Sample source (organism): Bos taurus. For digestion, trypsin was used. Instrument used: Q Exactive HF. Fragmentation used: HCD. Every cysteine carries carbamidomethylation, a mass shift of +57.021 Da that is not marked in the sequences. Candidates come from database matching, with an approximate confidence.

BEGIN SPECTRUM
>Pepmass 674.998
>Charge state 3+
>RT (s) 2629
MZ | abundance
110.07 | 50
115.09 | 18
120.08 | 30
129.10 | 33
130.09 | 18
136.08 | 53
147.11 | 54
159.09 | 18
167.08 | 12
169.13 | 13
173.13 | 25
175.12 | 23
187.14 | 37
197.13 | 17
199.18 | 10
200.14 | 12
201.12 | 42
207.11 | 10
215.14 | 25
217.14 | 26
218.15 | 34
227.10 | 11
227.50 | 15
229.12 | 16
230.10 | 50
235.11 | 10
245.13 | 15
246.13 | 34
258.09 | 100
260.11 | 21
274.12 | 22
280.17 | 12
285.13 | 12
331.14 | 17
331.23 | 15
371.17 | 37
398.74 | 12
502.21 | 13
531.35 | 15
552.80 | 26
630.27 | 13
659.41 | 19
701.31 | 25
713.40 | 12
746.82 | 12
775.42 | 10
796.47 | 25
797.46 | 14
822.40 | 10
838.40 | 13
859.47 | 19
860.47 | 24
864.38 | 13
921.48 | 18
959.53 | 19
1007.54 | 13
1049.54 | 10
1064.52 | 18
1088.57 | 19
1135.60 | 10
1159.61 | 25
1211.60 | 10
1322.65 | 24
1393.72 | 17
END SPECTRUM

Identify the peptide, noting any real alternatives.
- PCIMQAYAEYHQSILAK, high, 99%

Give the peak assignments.
y1 = 147.11; y2 = 218.15; y3 = 331.23; y5 = 531.35; y6 = 659.41; y7 = 796.47; y7++ = 398.74; y8 = 959.53; y9 = 1088.57; y10 = 1159.61; y12 = 1393.72; b2 = 258.09; b3 = 371.17; b4 = 502.21; b5 = 630.27; b6 = 701.31; b7 = 864.38; b12++ = 746.82; y1-H2O = 129.10; y1-NH3 = 130.09; y2-H2O = 200.14; y2-NH3 = 201.12; a2 = 230.10; IM-CO internal = 217.14; IM internal = 245.13; CI-CO internal = 246.13; MQ internal = 260.11; CI internal = 274.12; MQA internal = 331.14; H immonium = 110.07; Y immonium = 136.08

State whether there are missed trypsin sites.
It has none.

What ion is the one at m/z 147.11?
The ion y1 gives the peak at m/z 147.11; it corresponds to the last residue (K), charge 1+.